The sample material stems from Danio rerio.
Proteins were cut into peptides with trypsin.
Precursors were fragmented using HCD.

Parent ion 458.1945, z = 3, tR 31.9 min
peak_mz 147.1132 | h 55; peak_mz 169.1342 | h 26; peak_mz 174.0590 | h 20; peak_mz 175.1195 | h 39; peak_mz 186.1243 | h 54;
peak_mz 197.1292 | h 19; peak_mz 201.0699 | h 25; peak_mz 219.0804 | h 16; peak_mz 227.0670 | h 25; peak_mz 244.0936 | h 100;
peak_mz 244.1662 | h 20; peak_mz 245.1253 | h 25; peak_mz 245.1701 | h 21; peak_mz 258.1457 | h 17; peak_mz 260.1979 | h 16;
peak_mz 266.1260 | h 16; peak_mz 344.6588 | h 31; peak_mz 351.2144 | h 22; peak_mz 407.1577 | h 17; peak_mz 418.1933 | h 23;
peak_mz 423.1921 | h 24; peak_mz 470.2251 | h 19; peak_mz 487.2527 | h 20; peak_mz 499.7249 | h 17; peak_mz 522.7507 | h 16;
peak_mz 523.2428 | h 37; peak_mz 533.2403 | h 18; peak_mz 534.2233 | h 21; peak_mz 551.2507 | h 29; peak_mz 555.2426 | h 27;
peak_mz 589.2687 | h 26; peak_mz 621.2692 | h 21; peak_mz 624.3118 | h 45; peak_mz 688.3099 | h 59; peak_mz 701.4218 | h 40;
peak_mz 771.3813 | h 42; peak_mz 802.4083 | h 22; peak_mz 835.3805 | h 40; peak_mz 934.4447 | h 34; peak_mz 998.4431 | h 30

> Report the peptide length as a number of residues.
A total of 10 residues.

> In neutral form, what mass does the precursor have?
M = (m/z − 1.00728) × 3 = 1371.562 Da.

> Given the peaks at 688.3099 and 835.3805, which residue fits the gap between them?
The distance between the peaks is 147.0706, which fits the residue mass of phenylalanine (F), 147.0684.

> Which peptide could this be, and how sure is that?
MDQYFHQM(+15.99)EK 99%

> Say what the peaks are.
| m/z | ion |
|---|---|
| 147.1132 | y1 |
| 219.0804 | a2 |
| 258.1457 | y2-H2O |
| 344.6588 | y5²⁺ |
| 407.1577 | int. DQY |
| 418.1933 | y6²⁺ |
| 423.1921 | y3 |
| 487.2527 | y4-CH4SO |
| 499.7249 | y7²⁺ |
| 533.2403 | y4-H2O |
| 534.2233 | y4-NH3 |
| 551.2507 | y4 |
| 555.2426 | y8-NH3²⁺ |
| 589.2687 | y9-CH4SO²⁺ |
| 621.2692 | y9²⁺ |
| 624.3118 | y5-CH4SO |
| 688.3099 | y5 |
| 771.3813 | y6-CH4SO |
| 835.3805 | y6 |
| 934.4447 | y7-CH4SO |
| 998.4431 | y7 |

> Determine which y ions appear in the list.
y1, y3, y4, y5, y6, y7 and y9.

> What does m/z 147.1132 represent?
The signal at m/z 147.1132 corresponds to y1, namely the last residue (K), charge 1+.

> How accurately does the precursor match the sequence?
The m/z calculates to 458.1935, so the error is +2.1 ppm.